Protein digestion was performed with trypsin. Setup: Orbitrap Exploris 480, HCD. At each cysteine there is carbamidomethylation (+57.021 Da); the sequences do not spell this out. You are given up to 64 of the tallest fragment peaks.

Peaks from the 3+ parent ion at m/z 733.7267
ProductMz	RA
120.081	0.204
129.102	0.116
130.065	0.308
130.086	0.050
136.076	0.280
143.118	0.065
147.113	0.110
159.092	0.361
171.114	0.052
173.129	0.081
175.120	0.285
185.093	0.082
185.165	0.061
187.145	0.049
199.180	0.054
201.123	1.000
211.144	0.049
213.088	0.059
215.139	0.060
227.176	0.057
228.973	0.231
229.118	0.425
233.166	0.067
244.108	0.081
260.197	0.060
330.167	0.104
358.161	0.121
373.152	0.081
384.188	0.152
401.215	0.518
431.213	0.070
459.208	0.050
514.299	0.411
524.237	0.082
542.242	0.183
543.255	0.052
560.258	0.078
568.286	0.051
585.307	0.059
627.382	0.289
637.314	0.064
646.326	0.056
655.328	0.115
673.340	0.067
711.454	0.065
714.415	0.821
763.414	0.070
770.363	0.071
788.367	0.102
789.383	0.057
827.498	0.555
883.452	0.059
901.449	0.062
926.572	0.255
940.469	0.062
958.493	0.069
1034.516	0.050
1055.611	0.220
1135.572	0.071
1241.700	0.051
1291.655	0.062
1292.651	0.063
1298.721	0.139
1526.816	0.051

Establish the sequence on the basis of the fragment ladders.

At charge 3+, a precursor m/z of 733.7267 gives a neutral mass of 2198.158 Da.

y-ion series, C-terminus onward, starting at 19.018 (water plus a proton):
y1 175.120: +156.102 = R
y3 401.215: +226.095 = a mass that would fit E + P
y4 514.299: +113.084 = L/I
y5 627.382: +113.083 = L/I
y6 714.415: +87.033 = S
y7 827.498: +113.083 = L/I
y8 926.572: +99.074 = V
y9 1055.611: +129.039 = E
y10 1241.700: +186.089 = W
y11 1298.721: +57.021 = G
y13 1526.816: +228.095 = a mass that would fit D + L/I, or E + V, or M + P, or N + N
The last y ion falls 672.35 short of MH+, which corresponds to a gap, left open

b ladder, read from the N-terminal end, beginning with a proton (1.007):
b2 229.118: +228.111 = a mass that would fit D + L/I, or E + V, or M + P
b3 358.161: +129.043 = E
b4 459.208: +101.047 = T
b5 560.258: +101.050 = T
b6 673.340: +113.082 = L/I
b7 788.367: +115.027 = D
b8 901.449: +113.082 = L/I

Partial sequence: {228.111}ETTLDLGWEVLSLL{226.095}R. I and L are not distinguished.

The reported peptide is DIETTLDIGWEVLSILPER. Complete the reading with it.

228.111: DI, 228.111 by calculation
226.095: PE, 226.095 by calculation
Total: 2198.147 Da calculated, 2198.158 Da from the precursor.

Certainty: 90%
Interpreted peaks: internal IG-CO 143.118, Imm-W 159.092, internal IG 171.114, y1 175.120, internal TL-CO 187.145, internal IL-CO 199.180, a2 201.123, internal LP 211.144, internal TL 215.139, internal IL 227.176, b2 229.118, internal GW 244.108, a3 330.167, b3 358.161, internal GWE 373.152, y3-NH3 384.188, y3 401.215, a4 431.213, b4 459.208, y4 514.299, b5-H2O 542.242, b5 560.258, y5 627.382, b6-H2O 655.328, b6 673.340, y6 714.415, b7-H2O 770.363, b7 788.367, y7 827.498, b8 901.449, y8 926.572, b9-H2O 940.469, y9 1055.611, y10 1241.700, y11 1298.721, y13 1526.816